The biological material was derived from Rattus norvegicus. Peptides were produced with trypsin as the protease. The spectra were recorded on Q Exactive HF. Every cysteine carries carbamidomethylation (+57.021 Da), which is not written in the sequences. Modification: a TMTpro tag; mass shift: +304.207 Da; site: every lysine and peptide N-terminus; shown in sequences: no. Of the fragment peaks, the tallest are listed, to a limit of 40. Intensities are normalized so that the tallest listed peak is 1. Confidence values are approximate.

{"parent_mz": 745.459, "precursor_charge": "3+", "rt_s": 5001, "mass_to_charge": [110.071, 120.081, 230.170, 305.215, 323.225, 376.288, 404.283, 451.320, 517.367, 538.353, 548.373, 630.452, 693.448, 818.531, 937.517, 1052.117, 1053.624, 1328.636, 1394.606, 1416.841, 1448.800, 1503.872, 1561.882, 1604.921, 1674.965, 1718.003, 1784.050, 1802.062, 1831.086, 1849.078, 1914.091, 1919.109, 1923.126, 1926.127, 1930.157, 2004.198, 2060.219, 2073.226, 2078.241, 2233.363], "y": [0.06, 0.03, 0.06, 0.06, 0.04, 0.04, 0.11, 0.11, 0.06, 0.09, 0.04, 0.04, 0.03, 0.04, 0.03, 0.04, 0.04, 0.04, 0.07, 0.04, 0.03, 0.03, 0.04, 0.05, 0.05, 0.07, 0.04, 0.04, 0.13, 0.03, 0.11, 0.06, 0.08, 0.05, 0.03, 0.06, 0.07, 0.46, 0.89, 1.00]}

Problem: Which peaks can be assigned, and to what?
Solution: 451.320 y(1), 693.448 y(3), 937.517 y(5), 1416.841 y(9), 1503.872 y(10), 1604.921 y(11), 1718.003 y(12), 1831.086 y(13), 404.283 b(1), 517.367 b(2), 630.452 b(3), 818.531 b(5), 1784.050 b(13), 376.288 a(1), 305.215 tag ion

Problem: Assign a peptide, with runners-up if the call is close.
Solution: VILTSPLIRDELEK (99%)

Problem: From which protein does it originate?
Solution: Spermatid perinuclear RNA-binding protein (Strbp, A0ABK0M762), residues 162 to 175.

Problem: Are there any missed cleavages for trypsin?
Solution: 1 left uncut: after R9.

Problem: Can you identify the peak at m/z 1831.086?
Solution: m/z 1831.086 represents y(13), namely the last 13 residues (ILTSPLIRDELEK), charge 1+.

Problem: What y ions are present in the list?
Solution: y1, y3, y5, y9, y10, y11, y12 and y13.